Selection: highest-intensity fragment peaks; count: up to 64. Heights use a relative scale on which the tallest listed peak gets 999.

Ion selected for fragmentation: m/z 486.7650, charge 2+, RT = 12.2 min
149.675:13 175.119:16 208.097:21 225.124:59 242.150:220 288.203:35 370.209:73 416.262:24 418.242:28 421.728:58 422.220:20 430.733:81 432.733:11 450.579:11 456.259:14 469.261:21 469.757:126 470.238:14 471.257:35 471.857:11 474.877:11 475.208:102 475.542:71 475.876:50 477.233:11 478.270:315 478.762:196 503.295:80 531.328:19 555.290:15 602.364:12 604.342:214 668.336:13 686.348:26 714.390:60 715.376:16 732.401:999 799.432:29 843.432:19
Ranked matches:
* GANQAIATAR (highly likely)
Modified residues: none; Mass error: +0.6 ppm; Cleavages seen: 4 of 9; Residues the ladder does not order: G1-Q4, A7-A9
What each peak is: 175.119 is y1 | 418.242 is y4 | 531.328 is y5 | 555.290 is b6 | 602.364 is y6

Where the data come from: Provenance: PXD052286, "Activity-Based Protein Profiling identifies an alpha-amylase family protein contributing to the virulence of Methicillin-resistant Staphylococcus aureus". The sample originates from Staphylococcus aureus. Sample details: strain: USA300 JE2; material: cells; medium: tryptic soy agar with 100 mM MgCl2; time: 24 h growth; extract: streptavidin enrichment of probe-labelled proteins. Protease for the digest: trypsin. MS instrument: LTQ Orbitrap | fragmentation: CID.